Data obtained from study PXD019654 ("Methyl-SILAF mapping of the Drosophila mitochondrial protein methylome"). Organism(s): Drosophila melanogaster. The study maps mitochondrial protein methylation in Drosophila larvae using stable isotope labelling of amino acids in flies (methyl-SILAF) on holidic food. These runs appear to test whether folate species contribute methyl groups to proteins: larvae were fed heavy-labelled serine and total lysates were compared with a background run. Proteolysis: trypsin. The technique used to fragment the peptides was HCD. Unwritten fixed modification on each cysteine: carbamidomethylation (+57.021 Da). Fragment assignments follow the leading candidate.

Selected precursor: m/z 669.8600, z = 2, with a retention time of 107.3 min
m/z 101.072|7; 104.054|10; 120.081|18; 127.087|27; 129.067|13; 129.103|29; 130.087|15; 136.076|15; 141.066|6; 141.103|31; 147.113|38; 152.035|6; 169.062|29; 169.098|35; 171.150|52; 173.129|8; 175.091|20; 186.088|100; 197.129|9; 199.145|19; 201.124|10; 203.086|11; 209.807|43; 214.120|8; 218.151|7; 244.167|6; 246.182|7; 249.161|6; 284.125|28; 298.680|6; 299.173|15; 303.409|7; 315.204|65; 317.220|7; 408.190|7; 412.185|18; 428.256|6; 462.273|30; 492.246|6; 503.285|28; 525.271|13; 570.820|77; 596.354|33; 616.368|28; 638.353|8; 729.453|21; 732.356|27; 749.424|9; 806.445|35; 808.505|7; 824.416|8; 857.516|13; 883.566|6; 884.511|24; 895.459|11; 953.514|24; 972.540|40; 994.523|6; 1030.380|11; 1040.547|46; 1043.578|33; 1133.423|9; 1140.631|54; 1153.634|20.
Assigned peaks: y1 +K (147.113) | y2 +A (218.151) | y3 +P (315.204) | y4 +F (462.273) | y7 +STV (749.424) | y8 +G (806.445) | y9 +F (953.514) | y10 +S (1040.547) | y11 +L (1153.634) | b2 +GQ (186.088) | b3 +L (299.173) | y1-H2O (129.103) | y1-NH3 (130.087) | y2-NH3 (201.124) | b2-NH3 (169.062) | immonium Q (101.072) | immonium F (120.081)
Top candidate: GQLSFGSTVFPAK (confident)
Matched intensity: 36% | Bonds covered: 9 of 12 | Stretches of unproven order: G1-Q2, S7-V9
Likely co-fragmented peptide: VVPADQLLGEAVK (2+, m/z 669.89): b2 (199.145) | y2 (246.182) | y3 (317.220) | y5 (503.285) | y6 (616.368) | y7 (729.453) | y8 (857.516) | y9 (972.540) | y10 (1043.578) | y11 (1140.631)